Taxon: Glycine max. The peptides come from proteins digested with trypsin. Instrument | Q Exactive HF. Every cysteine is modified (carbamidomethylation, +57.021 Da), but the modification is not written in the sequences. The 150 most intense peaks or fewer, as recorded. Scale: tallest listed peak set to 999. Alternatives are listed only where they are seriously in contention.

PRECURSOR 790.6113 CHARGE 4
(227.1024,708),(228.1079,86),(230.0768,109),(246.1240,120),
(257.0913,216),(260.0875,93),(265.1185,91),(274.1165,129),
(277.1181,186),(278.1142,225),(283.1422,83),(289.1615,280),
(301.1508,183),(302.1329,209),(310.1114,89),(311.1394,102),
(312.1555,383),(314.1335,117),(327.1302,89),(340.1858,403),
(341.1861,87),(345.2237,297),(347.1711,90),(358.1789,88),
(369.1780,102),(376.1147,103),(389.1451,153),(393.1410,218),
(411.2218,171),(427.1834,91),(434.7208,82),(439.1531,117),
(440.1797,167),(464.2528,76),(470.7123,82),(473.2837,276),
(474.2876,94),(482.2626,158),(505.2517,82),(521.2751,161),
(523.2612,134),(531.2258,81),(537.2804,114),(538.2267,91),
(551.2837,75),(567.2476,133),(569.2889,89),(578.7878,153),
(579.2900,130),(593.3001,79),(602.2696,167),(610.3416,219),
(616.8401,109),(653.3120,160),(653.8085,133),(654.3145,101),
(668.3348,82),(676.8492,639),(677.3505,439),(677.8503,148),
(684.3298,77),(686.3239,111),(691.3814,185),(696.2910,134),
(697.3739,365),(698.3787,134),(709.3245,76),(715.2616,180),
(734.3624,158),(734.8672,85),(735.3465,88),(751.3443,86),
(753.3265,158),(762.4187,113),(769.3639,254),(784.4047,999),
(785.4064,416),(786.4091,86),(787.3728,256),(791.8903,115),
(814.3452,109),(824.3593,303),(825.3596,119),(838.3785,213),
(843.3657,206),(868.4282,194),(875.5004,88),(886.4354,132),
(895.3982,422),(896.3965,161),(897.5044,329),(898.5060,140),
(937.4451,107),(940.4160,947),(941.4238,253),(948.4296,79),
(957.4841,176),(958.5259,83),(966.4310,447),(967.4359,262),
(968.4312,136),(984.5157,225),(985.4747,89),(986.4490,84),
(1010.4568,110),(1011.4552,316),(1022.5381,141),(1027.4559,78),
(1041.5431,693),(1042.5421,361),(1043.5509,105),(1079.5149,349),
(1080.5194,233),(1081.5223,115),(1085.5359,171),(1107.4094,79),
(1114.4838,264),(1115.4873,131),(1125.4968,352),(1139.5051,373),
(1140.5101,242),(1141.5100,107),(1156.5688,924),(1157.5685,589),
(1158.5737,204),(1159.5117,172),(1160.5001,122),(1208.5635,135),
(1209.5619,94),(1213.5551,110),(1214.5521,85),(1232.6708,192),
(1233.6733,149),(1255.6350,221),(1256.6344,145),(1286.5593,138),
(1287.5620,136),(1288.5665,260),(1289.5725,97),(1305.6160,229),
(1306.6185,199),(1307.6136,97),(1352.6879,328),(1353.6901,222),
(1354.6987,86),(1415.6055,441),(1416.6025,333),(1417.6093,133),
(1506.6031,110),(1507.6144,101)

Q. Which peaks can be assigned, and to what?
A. 784.4047 y7 | 1156.5688 y11 | 1041.5431 y10 | 676.8492 y13++ | 1157.5685 y11 iso1 | 1415.6055 b13 | 677.3505 y13++ iso1 | 785.4064 y7 iso1 | 340.1858 y6-H2O++ | 312.1555 int DPV | 1139.5051 b11 | 697.3739 y6 | 1042.5421 y10 iso1 | 1416.6025 b13 iso1 | 1352.6879 y13 | 345.2237 y3 | 473.2837 y4 | 1140.5101 b11 iso1 | 984.5157 y9 | 1353.6901 y13 iso1 | 1255.6350 y12 | 610.3416 y5 | 393.1410 int YND | 302.1329 b3 | 1158.5737 y11 iso2 | 301.1508 int VSN | 440.1797 int FEY | 521.2751 y10++ | 734.3624 y14++ | 578.7878 y11++ | 677.8503 y13++ iso2 | 1256.6344 y12 iso1 | 1286.5593 b12 | 1287.5620 b12 iso1 | 698.3787 y6 iso1 | 1417.6093 b13 iso2 | 579.2900 y11++ iso1 | 439.1531 int HGDE | 1010.4568 b10 | 1141.5100 b11 iso2 | 937.4451 y17++ | 1043.5509 y10 iso2 | 369.1780 int PVDG | 474.2876 y4 iso1 | 260.0875 int DGS | 427.1834 int DPVD | 327.1302 int NDP | 569.2889 int PVDGSI | 310.1114 int HGD | 1354.6987 y13 iso2 | 786.4091 y7 iso2 | 734.8672 y14++ iso1 | 986.4490 y27+++ | 283.1422 int VSN-H2O | 668.3348 y13-NH3++

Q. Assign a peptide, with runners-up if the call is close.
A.
1. SDVSNVVHGDEFEYNDPVDGSISSHQGIR (prob. 0.99)

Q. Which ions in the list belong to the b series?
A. b3, b10, b11, b12 and b13.